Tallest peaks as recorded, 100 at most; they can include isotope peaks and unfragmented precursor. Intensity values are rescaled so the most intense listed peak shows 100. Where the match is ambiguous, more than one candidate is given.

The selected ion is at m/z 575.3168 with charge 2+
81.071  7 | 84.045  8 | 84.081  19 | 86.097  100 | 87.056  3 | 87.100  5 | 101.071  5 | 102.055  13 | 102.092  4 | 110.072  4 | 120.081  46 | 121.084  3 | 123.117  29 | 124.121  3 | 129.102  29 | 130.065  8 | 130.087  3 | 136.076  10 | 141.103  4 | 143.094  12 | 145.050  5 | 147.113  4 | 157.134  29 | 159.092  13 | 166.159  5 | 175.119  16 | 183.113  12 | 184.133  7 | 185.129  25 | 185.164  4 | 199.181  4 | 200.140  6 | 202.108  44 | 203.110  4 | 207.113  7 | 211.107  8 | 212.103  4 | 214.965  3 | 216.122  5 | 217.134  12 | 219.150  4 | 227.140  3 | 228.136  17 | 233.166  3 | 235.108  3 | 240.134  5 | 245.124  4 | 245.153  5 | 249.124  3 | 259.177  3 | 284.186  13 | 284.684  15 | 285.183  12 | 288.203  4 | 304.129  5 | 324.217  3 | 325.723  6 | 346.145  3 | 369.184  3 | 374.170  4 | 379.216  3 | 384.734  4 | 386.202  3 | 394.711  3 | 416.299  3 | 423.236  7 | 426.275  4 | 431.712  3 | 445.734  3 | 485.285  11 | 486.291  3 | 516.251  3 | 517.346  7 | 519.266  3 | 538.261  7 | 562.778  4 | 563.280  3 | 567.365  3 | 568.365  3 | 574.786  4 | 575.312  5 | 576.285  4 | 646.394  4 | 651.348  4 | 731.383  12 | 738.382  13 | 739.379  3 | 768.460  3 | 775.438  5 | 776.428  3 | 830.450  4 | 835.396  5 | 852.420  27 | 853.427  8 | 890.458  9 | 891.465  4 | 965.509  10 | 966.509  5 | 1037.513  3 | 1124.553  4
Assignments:
175.119	y1 +R
423.236	y3 +FT
538.261	y4 +D
651.348	y5 +L
738.382	y6 +S
852.420	y7 +N
965.509	y8 +I
185.129	b2 +AL
835.396	y7-NH3
157.134	a2
86.097	L/I immonium
87.056	N immonium
120.081	F immonium
87.100	L/I immonium M+1
121.084	F immonium M+1
739.379	y6 M+1
853.427	y7 M+1
966.509	y8 M+1
Peptide matches: {"ALINSLDFTR": 0.99}
Precursor mass error: +0.1 ppm
Intensity explained: 37%
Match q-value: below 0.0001
Organism: Ectocarpus siliculosus
Likely co-fragmented peptide: INPFEKQWESFDEETKLR, charge 4, m/z 574.79; its peaks: b2 228.136, y2 288.203, y3 416.299, y4 517.346, y5 646.394, y7 890.458, y9 1124.553

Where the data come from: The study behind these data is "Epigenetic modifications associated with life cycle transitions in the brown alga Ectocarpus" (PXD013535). Organism: Ectocarpus siliculosus. Recorded for this sample: strain: Ec32; material: histones from isolated nuclei; extract: acid-extracted histones, SDS-PAGE gel band, protease digest. Proteins were subjected to digestion with trypsin. For these measurements the instrument was Q Exactive HF-X and fragmentation was done by HCD.